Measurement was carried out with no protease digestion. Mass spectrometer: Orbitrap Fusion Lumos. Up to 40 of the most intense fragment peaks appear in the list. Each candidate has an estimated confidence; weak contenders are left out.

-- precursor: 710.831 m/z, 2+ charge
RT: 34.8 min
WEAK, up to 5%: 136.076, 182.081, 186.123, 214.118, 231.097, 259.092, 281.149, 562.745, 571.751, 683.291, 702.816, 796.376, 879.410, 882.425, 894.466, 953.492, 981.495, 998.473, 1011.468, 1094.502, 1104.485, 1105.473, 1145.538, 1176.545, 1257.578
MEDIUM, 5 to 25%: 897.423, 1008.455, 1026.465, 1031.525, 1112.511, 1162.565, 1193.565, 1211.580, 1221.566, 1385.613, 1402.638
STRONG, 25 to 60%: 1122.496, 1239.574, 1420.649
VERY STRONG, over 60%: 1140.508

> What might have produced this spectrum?
  EEMHRLTENVY - high

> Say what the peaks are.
{"182.081": "y1", "281.149": "y2", "894.466": "y7", "1031.525": "y8", "1162.565": "y9", "259.092": "b2", "683.291": "b5", "796.376": "b6", "897.423": "b7", "1026.465": "b8", "1140.508": "b9", "1239.574": "b10", "1145.538": "y9-NH3", "879.410": "b7-H2O", "1008.455": "b8-H2O", "1122.496": "b9-H2O", "1221.566": "b10-H2O", "231.097": "a2", "998.473": "a8", "1112.511": "a9", "1211.580": "a10", "1420.649": "parent", "186.123": "int(NV-CO)", "214.118": "int(NV)", "136.076": "imm. Y"}

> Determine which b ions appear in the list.
b2, b5, b6, b7, b8, b9 and b10.

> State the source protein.
BAR/IMD domain-containing adapter protein 2 (BAIAP2, Q9UQB8), residues 7 to 17.

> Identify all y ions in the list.
y1, y2, y7, y8 and y9.